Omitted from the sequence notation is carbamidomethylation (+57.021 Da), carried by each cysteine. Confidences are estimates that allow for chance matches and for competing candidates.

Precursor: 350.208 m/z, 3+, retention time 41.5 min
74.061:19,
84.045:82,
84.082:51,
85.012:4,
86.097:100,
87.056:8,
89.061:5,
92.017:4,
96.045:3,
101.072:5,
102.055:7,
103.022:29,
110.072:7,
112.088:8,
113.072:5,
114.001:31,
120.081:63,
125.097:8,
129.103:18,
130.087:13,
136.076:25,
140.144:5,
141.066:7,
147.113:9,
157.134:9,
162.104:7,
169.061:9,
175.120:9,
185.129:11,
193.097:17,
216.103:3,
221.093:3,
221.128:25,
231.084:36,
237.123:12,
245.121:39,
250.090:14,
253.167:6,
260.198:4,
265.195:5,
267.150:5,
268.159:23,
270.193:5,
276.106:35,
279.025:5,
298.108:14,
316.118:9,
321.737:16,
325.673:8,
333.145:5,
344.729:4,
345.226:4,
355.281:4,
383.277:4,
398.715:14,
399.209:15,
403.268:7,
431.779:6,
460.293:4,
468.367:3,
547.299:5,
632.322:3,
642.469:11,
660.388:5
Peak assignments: 147.113 is y1 +K; 74.061 is y1++; 260.198 is y2 +L; 265.195 is y4++ +RI; 642.469 is y5 +L; 321.737 is y5++; 403.268 is y6++ +Y; 431.779 is y7++ +G; 460.293 is y8++ +G; 129.103 is y1-H2O; 130.087 is y1-NH3; 169.061 is b2-H2O; 102.055 is a1; 383.277 is internal LRI; 84.045 is Imm-E-H2O; 84.082 is Imm-K-NH3; 86.097 is Imm-L/I; 112.088 is Imm-R-NH3; 136.076 is Imm-Y
Best candidate: EGGYLRILK 0.99
Modifications: none | Bond coverage: 7 of 8 | Stretches of unproven order: R6-I7

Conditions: The peptides result from digestion with trypsin. Instrument: Q Exactive HF, HCD.